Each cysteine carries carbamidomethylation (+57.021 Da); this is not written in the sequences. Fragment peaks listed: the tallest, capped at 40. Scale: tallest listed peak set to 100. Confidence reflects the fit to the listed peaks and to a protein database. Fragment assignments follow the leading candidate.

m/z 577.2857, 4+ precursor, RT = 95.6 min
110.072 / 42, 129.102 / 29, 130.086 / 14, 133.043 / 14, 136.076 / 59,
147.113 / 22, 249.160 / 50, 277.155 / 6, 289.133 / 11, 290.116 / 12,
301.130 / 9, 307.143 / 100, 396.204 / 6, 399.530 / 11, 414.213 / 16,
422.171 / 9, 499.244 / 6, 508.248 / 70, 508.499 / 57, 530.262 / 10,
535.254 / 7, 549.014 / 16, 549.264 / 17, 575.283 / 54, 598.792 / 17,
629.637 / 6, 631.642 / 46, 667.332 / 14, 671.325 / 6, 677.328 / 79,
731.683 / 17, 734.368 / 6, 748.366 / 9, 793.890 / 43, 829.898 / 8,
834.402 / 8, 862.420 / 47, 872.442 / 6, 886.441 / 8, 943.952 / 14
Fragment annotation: 110.072: immonium H | 129.102: y1-H2O | 130.086: y1-NH3 | 133.043: immonium C(cam) | 136.076: immonium Y | 147.113: y1 | 249.160: a2 | 277.155: b2 | 289.133: y2-H2O | 290.116: y2-NH3 | 301.130: int(YH) | 307.143: y2 | 396.204: b3-H2O | 414.213: b3 | 422.171: y3 | 508.248: y17++++ | 508.499: y17++++ M+1 | 535.254: y4 | 549.014: y18++++ | 549.264: y18++++ M+1 | 631.642: y16+++ | 667.332: b17+++ | 677.328: y17+++ | 731.683: y18+++ | 829.898: b14++ | 834.402: y7 | 886.441: b15++
Top hit: LYHGAPFRRCVDEGLLDCK (near certain, 99%)
PTMs: only the fixed ones
Share of listed intensity explained: 76%
Protein: Guanidino acid hydrolase, mitochondrial (AGMAT, Q9BSE5)
Protein positions: 199-217
Measured neutral mass: 2305.114 Da
Residues whose order the peaks leave open: G4-D12, E13-G14

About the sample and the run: Organism of origin: Homo sapiens. The protease here was trypsin. Method used for fragmentation: HCD.